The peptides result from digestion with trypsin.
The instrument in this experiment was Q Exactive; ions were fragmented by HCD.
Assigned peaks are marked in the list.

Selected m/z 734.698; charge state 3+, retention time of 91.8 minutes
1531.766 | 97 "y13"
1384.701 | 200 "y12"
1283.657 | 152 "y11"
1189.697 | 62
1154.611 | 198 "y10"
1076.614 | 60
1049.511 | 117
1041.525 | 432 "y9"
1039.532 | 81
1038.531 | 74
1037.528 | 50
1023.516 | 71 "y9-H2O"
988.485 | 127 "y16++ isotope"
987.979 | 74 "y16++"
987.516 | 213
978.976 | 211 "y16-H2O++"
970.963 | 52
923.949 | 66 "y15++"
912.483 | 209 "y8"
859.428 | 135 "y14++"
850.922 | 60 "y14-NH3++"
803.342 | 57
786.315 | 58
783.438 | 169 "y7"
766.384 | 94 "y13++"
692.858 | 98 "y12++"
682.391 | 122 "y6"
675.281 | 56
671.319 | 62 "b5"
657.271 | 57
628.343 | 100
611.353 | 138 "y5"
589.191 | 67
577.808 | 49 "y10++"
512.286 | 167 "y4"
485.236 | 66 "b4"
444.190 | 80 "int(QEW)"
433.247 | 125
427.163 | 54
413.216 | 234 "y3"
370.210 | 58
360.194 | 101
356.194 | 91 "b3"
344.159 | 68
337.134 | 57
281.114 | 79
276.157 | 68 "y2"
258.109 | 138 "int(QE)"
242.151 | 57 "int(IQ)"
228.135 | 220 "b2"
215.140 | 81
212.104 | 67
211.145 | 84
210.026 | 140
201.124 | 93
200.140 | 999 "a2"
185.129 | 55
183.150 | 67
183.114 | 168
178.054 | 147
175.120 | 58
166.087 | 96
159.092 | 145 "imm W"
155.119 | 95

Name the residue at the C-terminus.
Lysine (K).

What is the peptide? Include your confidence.
NIQEWFTEIEQ[Deamidated]TAVVHEK (high, 99%)

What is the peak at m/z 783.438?
The m/z 783.438 peak is y7, meaning the last 7 residues (TAVVHEK), charge 1+.

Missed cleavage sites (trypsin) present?
None were missed.

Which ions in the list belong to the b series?
b2, b3, b4 and b5.

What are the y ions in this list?
y2, y3, y4, y5, y6, y7, y8, y9, y10, y11, y12, y13, y14, y15 and y16.